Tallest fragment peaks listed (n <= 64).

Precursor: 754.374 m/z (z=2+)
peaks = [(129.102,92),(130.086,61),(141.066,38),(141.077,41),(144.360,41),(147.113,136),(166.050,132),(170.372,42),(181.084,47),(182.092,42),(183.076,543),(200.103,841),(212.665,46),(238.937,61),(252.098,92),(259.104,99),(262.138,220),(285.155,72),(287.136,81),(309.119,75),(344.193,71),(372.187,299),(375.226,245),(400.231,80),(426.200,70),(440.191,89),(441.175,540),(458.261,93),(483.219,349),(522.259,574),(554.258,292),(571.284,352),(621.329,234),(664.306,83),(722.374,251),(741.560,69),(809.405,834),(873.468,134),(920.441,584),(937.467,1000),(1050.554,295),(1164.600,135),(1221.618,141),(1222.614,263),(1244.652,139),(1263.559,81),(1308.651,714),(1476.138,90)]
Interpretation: AQSGNIQSTVM(ox)LDK (firm, 99%)
Mods: oxidation on M11 | Chemical formula: C61H106N18O24S | Cleavages seen: 12 of 13 | Protein: Signal transducer and activator of transcription 1-alpha/beta (STAT1, P42224) | Order taken from the database: A1-Q2
Annotated peaks: y1 at 147.113, y2 at 262.138, y3 at 375.226, y4 at 522.259, y5 at 621.329, y6 at 722.374, y7 at 809.405, y8 at 937.467, y9 at 1050.554, y10 at 1164.600, y11 at 1221.618, y12 at 1308.651, b2 at 200.103, b3 at 287.136, b6 at 571.284, y1-H2O at 129.102, y1-NH3 at 130.086, y4-CH4SO at 458.261, y8-CH4SO at 873.468, y8-NH3 at 920.441, y12-CH4SO at 1244.652, b2-H2O at 182.092, b2-NH3 at 183.076, b5-H2O at 440.191, b5-NH3 at 441.175, b6-NH3 at 554.258, internal-SGN at 259.104, internal-GNI at 285.155, internal-SGNI at 372.187

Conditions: Sample from Homo sapiens. Fragment ions were generated by HCD.